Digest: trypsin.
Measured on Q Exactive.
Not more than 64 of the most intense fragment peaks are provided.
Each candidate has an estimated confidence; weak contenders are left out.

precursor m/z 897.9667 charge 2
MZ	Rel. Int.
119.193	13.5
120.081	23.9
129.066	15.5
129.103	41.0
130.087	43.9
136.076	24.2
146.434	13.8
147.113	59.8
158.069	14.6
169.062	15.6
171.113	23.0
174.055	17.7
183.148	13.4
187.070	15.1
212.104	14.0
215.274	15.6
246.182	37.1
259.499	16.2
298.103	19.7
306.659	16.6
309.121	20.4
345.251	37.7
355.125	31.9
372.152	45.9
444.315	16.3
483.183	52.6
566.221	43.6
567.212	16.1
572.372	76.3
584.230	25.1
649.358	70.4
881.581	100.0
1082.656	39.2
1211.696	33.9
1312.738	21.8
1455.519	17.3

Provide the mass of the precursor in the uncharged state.
The m/z less the proton mass (1.00728), all multiplied by 2, is 1793.919 Da.

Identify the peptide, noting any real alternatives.
(-17.03)-QGEGQTESNPLVGAVVVK, very high, 99%

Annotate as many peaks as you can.
129.066 -> GA internal, 129.103 -> y1-18, 130.087 -> y1-17, 147.113 -> y1, 169.062 -> b2, 171.113 -> AV internal, 187.070 -> GE internal, 212.104 -> NP internal, 246.182 -> y2, 298.103 -> b3, 345.251 -> y3, 355.125 -> b4, 372.152 -> GEGQ internal, 444.315 -> y4, 483.183 -> b5, 566.221 -> b6-18, 572.372 -> y6, 584.230 -> b6, 881.581 -> y9, 1082.656 -> y11, 1211.696 -> y12, 1312.738 -> y13

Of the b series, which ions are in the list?
b2, b3, b4, b5 and b6.